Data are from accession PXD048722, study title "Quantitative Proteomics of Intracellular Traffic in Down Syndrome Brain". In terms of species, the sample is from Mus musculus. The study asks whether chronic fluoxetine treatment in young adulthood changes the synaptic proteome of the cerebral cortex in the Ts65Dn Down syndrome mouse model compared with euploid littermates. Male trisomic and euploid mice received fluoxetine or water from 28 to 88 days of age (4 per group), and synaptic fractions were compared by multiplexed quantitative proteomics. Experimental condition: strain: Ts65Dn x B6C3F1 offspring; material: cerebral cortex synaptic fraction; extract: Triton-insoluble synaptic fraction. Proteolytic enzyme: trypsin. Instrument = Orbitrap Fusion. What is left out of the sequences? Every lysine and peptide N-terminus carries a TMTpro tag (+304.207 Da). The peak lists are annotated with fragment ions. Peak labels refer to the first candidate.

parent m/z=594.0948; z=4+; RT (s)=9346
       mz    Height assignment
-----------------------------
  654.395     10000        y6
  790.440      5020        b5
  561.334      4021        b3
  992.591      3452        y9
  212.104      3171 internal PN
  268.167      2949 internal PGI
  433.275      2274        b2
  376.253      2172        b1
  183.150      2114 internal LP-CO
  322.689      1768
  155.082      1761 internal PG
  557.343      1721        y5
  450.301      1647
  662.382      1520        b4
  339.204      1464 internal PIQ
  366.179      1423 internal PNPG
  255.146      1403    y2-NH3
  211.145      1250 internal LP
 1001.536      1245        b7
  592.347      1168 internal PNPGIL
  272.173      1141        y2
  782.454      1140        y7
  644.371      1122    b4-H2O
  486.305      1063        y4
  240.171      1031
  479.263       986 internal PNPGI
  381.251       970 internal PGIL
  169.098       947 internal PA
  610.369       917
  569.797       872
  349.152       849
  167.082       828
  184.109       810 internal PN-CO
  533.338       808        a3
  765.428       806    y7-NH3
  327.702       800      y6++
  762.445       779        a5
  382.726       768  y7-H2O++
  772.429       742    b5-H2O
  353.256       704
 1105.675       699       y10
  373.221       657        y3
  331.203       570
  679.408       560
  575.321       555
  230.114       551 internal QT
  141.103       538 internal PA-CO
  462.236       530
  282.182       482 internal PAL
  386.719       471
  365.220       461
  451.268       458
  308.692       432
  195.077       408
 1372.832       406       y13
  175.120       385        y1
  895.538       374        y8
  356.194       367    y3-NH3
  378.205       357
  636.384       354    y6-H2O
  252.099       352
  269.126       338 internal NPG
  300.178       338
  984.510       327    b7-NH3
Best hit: AGQTQPNPGILPIQPALTPR [very high]
Formula: C100[13C]7H178N28[15N]2O30
Error: +0.0 ppm
Explained intensity: 82%
Cleavages seen: 16 of 19
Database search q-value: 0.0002
Protein: AP2-associated protein kinase 1 (Aak1, Q3UHJ0)
Location: 372-391
Organism: Mus musculus